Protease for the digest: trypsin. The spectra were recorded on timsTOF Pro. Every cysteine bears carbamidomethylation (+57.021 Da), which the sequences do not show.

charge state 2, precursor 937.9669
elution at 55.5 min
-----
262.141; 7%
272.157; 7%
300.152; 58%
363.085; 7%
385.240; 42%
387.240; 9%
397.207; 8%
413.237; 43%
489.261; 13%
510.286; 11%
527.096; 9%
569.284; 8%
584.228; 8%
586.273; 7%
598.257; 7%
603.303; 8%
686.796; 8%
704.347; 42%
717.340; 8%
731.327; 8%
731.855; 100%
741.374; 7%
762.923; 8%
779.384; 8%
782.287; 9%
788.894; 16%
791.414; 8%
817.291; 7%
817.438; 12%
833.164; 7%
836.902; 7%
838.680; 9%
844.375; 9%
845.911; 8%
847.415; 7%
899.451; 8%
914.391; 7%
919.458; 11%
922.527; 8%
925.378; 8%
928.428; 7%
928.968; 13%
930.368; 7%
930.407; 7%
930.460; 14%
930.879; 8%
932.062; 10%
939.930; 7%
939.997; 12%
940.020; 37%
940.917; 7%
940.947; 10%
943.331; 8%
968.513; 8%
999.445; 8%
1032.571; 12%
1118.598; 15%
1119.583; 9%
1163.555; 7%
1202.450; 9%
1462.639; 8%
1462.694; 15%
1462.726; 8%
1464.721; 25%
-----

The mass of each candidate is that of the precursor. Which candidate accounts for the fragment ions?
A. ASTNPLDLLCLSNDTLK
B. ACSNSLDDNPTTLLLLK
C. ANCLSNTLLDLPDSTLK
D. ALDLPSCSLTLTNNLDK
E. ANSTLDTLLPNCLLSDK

The peptide is ALDLPSCSLTLTNNLDK (D). Matches (b and y ions) = 0 for A, 0 for B, 0 for C, 13 for D and 1 for E.

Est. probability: 99%
Ions assigned:
731.855,y13^2+
300.152,b3
413.237,b4
704.347,y6
385.240,a4
1118.598,y10
928.968,parent-H2O^2+
489.261,y4
817.438,y7
510.286,b5
844.375,b8
845.911,y15^2+
1462.726,y13
603.303,y5
779.384,y14-H2O^2+
836.902,y15-H2O^2+
272.157,a3
262.141,y2
586.273,y5-NH3